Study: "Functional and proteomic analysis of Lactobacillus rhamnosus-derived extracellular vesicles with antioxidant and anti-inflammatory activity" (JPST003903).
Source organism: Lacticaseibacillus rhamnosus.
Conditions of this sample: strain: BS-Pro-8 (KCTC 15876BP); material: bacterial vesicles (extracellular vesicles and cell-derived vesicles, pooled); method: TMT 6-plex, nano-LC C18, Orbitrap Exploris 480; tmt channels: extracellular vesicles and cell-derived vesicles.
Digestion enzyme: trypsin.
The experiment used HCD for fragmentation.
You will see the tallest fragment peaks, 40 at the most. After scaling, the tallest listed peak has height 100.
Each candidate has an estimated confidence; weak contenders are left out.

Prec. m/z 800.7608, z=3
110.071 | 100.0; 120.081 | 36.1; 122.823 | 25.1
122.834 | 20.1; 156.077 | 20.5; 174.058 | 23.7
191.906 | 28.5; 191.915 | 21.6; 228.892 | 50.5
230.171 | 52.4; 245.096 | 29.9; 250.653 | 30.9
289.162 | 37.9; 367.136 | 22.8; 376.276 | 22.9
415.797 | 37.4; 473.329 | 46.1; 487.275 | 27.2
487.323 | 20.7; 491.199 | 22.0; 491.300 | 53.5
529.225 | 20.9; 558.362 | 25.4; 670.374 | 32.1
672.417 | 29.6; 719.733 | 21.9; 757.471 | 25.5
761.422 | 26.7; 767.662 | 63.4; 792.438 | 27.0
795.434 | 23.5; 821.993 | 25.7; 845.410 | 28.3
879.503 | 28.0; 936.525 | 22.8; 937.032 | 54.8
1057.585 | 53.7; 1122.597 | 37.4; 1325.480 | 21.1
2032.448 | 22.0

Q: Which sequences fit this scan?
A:
1) (+42.01)-MAFHNDEAVLDIGDK(+229.16)PK(+229.16) (0.99)

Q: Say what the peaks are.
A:
mz,ion
110.071,imm. H
230.171,tag ion
473.329,y2
415.797,y3²⁺
120.081,imm. F
670.374,y14³⁺
245.096,b2
672.417,y8²⁺
879.503,y12²⁺
821.993,y11²⁺
757.471,y10²⁺
558.362,y6²⁺
174.058,b1
376.276,y1
367.136,internal HND
936.525,y13²⁺
529.225,b4